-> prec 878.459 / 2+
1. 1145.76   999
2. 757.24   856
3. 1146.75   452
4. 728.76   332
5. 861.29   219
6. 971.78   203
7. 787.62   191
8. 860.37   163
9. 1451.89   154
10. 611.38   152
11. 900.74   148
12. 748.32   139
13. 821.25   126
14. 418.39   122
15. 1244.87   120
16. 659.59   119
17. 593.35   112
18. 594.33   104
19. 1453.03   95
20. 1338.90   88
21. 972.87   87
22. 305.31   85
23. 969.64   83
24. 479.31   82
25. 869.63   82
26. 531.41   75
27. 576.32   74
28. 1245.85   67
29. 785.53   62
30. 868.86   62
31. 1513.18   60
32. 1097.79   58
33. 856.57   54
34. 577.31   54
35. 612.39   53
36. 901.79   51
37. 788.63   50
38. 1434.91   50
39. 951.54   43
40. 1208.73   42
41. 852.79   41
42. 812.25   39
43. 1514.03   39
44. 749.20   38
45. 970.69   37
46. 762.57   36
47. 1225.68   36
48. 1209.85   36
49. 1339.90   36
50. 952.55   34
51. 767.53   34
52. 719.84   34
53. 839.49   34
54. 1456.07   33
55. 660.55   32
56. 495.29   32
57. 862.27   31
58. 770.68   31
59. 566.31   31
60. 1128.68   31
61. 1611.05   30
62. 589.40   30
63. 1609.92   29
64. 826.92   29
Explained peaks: 305.31 is y3+; 418.39 is y4+; 531.41 is y5+; 659.59 is y6+; 787.62 is y7+; 900.74 is y8+; 971.78 is y9+; 1145.76 is y10+; 1244.87 is y11+; 1456.07 is y13+; 728.76 is y13++; 757.24 is y14++; 821.25 is y15++; 611.38 is b6+; 785.53 is b7+; 856.57 is b8+; 969.64 is b9+; 1097.79 is b10+; 1225.68 is b11+; 1338.90 is b12+; 1451.89 is b13+; 1609.92 is b15+; 770.68 is y7-NH3+; 1128.68 is y10-NH3+; 748.32 is y14-H2O++; 495.29 is b5-NH3+; 593.35 is b6-H2O+; 767.53 is b7-H2O+; 839.49 is b8-NH3+; 951.54 is b9-H2O+; 1208.73 is b11-NH3+; 1434.91 is b13-NH3+; 869.63 is parent-H2O++; 612.39 is b6+ isotope; 660.55 is y6+ isotope; 788.63 is y7+ isotope; 901.79 is y8+ isotope; 970.69 is b9+ isotope; 972.87 is y9+ isotope; 1146.75 is y10+ isotope; 1209.85 is b11-NH3+ isotope; 1245.85 is y11+ isotope; 1339.90 is b12+ isotope; 1453.03 is b13+ isotope; 1611.05 is b15+ isotope
Best hit: DQGPNVC[Propionamide]ALQQILGTK - highly likely, 90%
PTMs: propionamide on C7
Formula: C74H126N22O25S
Calculated mass: 1754.8985 Da
Explained intensity: 83%
Cleavages seen: 13 of 15
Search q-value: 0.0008
Protein's organism: Homo sapiens

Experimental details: Sample origin: Homo sapiens. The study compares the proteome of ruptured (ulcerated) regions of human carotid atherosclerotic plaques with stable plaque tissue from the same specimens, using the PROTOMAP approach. Experimental condition: material: carotid atherosclerotic plaque tissue; clinical group: carotid atherosclerosis; method: SDS-PAGE in-gel tryptic digest, label-free LC-MS/MS; fraction: gel band 3. Enzyme used for proteolysis: trypsin. Spectra were acquired by CID fragmentation. Expect fragment mass errors of up to 0.5 m/z.